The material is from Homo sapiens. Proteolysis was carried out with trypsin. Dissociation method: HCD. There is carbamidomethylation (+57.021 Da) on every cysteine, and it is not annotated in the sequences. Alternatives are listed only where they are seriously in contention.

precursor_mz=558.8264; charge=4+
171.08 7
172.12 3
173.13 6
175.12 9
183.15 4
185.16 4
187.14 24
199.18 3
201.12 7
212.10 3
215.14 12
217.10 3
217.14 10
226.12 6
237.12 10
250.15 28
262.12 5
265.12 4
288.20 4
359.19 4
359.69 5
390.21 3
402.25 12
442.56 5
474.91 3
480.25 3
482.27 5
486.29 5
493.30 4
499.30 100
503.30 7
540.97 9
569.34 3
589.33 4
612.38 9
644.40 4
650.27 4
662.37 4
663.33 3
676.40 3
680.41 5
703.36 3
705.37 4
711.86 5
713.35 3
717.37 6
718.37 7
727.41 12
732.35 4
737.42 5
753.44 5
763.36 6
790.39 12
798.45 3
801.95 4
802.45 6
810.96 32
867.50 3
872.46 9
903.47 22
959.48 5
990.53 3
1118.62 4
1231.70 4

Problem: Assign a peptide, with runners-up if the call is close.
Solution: FNKIKKLTAKDFADIPNLR [confident, 99%]

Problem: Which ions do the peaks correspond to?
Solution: 175.12 -> y1 | 288.20 -> y2 | 402.25 -> y3 | 499.30 -> y4 | 250.15 -> y4^2 | 612.38 -> y5 | 727.41 -> y6 | 798.45 -> y7 | 262.12 -> b2 | 390.21 -> b3 | 503.30 -> b4 | 644.40 -> b11^2 | 753.44 -> b13^2 | 810.96 -> b14^2 | 540.97 -> b14^3 | 867.50 -> b15^2 | 482.27 -> y4-NH3 | 801.95 -> b14-H2O^2 | 802.45 -> b14-NH3^2 | 187.14 -> int(LT-CO) | 212.10 -> int(PN) | 215.14 -> int(LT)